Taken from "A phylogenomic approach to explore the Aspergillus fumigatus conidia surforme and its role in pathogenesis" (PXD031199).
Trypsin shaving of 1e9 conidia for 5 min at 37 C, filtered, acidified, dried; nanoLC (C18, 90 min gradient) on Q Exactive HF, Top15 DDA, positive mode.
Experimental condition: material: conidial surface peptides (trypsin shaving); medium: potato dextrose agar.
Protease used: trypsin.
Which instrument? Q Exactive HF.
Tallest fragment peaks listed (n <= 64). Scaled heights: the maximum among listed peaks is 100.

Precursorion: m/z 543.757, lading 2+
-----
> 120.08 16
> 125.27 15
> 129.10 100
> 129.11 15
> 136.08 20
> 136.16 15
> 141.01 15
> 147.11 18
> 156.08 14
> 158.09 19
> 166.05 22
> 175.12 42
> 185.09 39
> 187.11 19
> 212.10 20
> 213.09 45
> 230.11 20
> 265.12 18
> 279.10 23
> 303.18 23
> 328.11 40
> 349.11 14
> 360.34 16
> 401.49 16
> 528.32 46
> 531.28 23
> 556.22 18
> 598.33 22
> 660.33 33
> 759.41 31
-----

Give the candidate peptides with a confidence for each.
DPDVEVEQR
Est. probability: 99%

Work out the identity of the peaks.
* 129.11 = Imm-R
* 158.09 = y1-NH3
* 175.12 = y1
* 185.09 = a2
* 213.09 = b2
* 303.18 = y2
* 328.11 = b3
* 531.28 = y4
* 556.22 = b5
* 660.33 = y5
* 759.41 = y6

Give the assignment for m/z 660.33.
At m/z 660.33: y5, corresponding to the last 5 residues (EVEQR), charge 1+.